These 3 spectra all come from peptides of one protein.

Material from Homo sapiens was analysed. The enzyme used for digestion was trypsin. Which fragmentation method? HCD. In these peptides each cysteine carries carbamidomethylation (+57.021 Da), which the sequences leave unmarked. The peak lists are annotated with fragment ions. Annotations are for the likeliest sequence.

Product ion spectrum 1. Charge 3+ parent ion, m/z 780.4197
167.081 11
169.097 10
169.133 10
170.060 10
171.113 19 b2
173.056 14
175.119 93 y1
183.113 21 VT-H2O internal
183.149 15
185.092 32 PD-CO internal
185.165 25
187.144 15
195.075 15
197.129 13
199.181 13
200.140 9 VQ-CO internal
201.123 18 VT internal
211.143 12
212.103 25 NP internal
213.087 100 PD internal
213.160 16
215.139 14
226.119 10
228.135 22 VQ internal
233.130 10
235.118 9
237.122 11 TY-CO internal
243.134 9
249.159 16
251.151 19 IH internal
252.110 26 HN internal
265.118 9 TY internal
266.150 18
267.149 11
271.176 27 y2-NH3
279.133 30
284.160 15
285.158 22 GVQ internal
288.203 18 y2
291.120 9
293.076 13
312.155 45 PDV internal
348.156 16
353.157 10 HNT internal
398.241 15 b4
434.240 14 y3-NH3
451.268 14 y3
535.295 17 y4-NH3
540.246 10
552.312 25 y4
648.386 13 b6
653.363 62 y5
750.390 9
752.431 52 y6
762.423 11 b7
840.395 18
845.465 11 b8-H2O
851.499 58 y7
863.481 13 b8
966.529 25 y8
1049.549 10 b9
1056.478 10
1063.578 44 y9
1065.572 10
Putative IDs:
* IGVQIHNTWLNPDVVTTYLR, probability 99%

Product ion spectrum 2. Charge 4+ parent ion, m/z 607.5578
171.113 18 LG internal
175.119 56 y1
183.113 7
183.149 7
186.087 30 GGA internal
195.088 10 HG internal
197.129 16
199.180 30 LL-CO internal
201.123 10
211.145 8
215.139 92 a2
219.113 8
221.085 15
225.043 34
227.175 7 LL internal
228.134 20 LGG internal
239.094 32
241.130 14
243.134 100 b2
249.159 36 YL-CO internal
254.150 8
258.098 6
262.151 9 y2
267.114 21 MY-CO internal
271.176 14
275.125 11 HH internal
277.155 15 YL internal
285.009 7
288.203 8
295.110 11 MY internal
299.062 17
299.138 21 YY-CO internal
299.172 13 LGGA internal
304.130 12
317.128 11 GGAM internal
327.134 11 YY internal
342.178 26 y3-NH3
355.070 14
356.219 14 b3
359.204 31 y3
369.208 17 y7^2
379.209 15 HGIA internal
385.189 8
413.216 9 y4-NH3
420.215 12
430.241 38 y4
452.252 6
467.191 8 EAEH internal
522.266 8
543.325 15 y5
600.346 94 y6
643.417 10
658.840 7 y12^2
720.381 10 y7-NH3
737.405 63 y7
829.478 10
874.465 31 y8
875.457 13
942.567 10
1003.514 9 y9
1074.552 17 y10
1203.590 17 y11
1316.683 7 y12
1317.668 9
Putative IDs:
* LELLGGAMYYLEAEHHGIAPSR, probability 99%

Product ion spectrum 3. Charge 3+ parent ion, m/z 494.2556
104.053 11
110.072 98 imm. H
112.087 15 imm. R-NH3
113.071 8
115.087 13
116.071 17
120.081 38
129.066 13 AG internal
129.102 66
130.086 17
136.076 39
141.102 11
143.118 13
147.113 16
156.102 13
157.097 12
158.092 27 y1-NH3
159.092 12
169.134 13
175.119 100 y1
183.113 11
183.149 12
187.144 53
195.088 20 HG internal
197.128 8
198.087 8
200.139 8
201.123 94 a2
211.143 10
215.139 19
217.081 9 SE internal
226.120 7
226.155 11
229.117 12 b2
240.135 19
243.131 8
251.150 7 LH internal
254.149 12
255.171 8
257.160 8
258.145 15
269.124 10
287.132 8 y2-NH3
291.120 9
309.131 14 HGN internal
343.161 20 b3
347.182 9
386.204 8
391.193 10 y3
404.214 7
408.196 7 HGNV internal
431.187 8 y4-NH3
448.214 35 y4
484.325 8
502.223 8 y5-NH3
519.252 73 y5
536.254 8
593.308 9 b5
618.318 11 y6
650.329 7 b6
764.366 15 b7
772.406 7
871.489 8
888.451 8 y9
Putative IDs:
* DINLHGNVVAGSER, probability 99%

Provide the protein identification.
Fibrocystin (PKHD1, P08F94).